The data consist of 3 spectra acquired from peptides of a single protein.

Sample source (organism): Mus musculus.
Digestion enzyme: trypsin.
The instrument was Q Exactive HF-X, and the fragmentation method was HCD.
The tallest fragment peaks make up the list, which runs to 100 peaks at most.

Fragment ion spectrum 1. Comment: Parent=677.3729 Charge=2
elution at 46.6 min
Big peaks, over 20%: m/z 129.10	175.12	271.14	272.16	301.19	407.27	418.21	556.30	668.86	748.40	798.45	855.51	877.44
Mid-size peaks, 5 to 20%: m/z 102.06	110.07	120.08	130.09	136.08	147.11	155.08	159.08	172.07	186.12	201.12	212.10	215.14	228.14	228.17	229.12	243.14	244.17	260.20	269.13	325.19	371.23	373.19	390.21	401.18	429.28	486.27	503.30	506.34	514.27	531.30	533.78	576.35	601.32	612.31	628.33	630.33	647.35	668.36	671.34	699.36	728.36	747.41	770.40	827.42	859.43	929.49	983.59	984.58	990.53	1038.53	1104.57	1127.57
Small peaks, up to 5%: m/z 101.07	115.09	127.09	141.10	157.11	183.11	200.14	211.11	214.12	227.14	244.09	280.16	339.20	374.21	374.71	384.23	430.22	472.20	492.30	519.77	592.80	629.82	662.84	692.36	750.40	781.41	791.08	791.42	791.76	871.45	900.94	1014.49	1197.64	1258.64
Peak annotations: 175.12: y1; 556.30: y4; 671.34: y5; 871.45: y7; 1197.64: y10; 798.45: b7; 929.49: b8; 533.78: b9^2; 157.11: y1-18; 781.41: b7-17; 668.86: precursor-17^2; 110.07: H immonium
Peptide: RVNILSDMHLR (confident, 99%)
Likely co-fragmented peptide: VKGDLDAAGPNLEGDFKGPK, 3+, precursor 676.68. Ions: 147.11: y1; 228.17: b2; 244.17: y2; 301.19: y3; 429.28: y4; 576.35: y5; 628.33: b6; 699.36: b7; 748.40: y7; 770.40: b8; 827.42: b9; 877.44: y8; 990.53: y9; 1038.53: b11; 1104.57: y10; 1258.64: y12

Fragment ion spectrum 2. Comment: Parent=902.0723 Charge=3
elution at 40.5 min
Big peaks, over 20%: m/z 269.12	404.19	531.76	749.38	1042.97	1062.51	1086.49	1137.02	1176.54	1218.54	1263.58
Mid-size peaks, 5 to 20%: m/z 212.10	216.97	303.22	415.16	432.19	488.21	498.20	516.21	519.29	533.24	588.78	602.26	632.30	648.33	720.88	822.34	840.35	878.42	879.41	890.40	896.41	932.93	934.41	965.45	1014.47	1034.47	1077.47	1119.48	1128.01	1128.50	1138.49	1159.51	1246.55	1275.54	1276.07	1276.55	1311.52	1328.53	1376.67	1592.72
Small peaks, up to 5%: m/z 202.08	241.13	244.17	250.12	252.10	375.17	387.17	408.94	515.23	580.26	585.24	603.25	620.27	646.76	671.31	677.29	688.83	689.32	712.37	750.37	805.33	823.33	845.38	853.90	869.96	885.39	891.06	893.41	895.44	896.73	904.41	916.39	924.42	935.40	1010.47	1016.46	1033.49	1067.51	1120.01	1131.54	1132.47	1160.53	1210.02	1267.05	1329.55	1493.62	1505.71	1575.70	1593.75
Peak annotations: 303.22: y2; 519.29: y4; 648.33: y5; 749.38: y6; 878.42: y7; 965.45: y8; 1062.51: y9; 531.76: y9^2; 1176.54: y10; 588.78: y10^2; 1263.58: y11; 632.30: y11^2; 1376.67: y12; 688.83: y12^2; 1505.71: y13; 1592.72: y14; 853.90: y15^2; 904.41: y16^2; 932.93: y17^2; 1014.47: y18^2; 1042.97: y19^2; 1086.49: y20^2; 1137.02: y21^2; 1218.54: y22^2; 269.12: b3; 432.19: b4; 533.24: b5; 620.27: b6; 677.29: b7; 840.35: b8; 1328.53: b13; 1159.51: y10-17; 580.26: y10-17^2; 1246.55: y11-17; 1575.70: y14-17; 845.38: y15-17^2; 924.42: y17-17^2; 1034.47: y19-17^2; 1077.47: y20-18^2; 1128.01: y21-18^2; 1128.50: y21-17^2; 1210.02: y22-17^2; 1267.05: y23-17^2; 252.10: b3-17; 415.16: b4-17; 515.23: b5-18; 516.21: b5-17; 602.26: b6-18; 603.25: b6-17; 822.34: b8-18; 823.33: b8-17; 1311.52: b13-17; 241.13: a3; 404.19: a4; 896.41: precursor-17^3; 202.08: internal NS; 212.10: internal PN; 375.17: internal PNY
Peptide: GPNYTSGYGTNSELSNPSETESERK (confident, 99%)

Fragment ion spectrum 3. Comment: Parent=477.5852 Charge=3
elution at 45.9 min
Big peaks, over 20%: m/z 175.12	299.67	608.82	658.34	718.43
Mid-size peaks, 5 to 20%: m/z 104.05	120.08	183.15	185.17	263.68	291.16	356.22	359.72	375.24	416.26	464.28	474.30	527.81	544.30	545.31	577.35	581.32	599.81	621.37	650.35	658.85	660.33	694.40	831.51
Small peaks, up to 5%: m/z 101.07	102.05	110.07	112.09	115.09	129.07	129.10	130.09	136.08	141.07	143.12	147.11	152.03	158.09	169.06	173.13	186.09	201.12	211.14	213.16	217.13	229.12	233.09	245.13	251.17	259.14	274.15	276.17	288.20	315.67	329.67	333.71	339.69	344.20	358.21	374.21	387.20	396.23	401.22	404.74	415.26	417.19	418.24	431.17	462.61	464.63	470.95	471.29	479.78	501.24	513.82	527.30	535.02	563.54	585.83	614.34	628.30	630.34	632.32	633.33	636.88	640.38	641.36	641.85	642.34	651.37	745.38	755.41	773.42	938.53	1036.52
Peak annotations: 175.12: y1; 288.20: y2; 416.26: y3; 545.31: y4; 660.33: y5; 773.42: y6; 585.83: y9^2; 650.35: y10^2; 417.19: b3; 329.67: b5^2; 158.09: y1-17; 527.30: y4-18; 755.41: y6-18; 641.85: y10-17^2; 233.09: a2; 101.07: Q immonium; 102.05: E immonium; 104.05: M immonium; 112.09: R-17 immonium
Peptide: MERLQIDEQLR (confident, 99%)
Likely co-fragmented peptide: LRRGDLPFVVTR, 3+, precursor 476.95. Ions: 276.17: y2; 375.24: y3; 474.30: y4; 621.37: y5; 718.43: y6; 831.51: y7

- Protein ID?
  RNA-binding protein FXR1 (Fxr1, Q61584).

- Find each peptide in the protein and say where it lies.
  RVNILSDMHLR (180-190), MERLQIDEQLR (366-376), GPNYTSGYGTNSELSNPSETESERK (421-445).

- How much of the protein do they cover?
  Coverage = 47/677 residues = 7%.